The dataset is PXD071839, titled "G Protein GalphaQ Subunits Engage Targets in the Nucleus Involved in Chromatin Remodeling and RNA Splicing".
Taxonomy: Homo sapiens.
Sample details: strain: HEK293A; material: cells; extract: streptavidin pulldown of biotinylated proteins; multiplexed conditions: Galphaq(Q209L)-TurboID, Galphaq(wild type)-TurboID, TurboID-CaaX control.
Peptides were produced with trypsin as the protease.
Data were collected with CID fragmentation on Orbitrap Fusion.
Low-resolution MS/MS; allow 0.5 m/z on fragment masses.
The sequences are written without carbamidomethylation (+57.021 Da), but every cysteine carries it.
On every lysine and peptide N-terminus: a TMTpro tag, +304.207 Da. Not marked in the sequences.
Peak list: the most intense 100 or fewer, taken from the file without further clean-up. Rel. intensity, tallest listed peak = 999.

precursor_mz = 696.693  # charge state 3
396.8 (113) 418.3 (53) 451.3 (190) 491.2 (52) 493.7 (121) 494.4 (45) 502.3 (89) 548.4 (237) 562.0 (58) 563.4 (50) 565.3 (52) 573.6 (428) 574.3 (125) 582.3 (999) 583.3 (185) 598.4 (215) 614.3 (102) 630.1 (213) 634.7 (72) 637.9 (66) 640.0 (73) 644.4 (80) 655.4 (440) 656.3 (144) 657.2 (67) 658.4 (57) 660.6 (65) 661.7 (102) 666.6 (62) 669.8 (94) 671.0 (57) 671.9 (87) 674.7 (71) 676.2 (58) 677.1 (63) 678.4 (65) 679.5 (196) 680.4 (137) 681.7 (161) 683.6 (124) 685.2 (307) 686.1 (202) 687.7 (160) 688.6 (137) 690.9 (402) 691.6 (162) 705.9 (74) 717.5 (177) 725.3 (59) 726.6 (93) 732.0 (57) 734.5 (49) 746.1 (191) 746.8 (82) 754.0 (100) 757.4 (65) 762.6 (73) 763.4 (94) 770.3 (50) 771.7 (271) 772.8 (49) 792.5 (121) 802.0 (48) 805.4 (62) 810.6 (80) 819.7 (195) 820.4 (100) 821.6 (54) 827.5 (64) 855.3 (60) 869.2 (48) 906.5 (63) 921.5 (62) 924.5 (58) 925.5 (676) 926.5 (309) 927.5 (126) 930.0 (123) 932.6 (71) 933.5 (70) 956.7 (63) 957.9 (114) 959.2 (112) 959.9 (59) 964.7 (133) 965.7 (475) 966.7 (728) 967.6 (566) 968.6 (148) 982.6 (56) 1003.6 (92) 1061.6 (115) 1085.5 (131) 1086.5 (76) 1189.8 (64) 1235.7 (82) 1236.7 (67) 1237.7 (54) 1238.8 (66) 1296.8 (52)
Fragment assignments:
- 451.3: y_1+ +K
- 598.4: y_2+ +F
- 655.4: y_3+ +G
- 792.5: y_4+ +H
- 906.5: y_5+ +N
- 1003.6: y_6+ +P
- 502.3: y_6++
- 582.3: y_7++ +C
- 418.3: b_1+ +L
- 565.3: b_2+ +F
- 679.5: b_3+ +N
- 925.5: b_5+ +MD
- 1085.5: b_6+ +C
- 717.5: b_9++ +PNH
- 746.1: b_10++ +G
- 819.7: b_11++ +F
- 690.9: prec-H2O+++
- 656.3: y_3+ M+1
- 926.5: b_5+ M+1
- 1086.5: b_6+ M+1
Leading candidate: LFNMDCPNHGFK - high, 99%
Monoisotopic mass: 2087.0578 Da
Backbone bonds with an ion: 10 of 11
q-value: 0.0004
Species: Homo sapiens
Observed mass: 2087.057 Da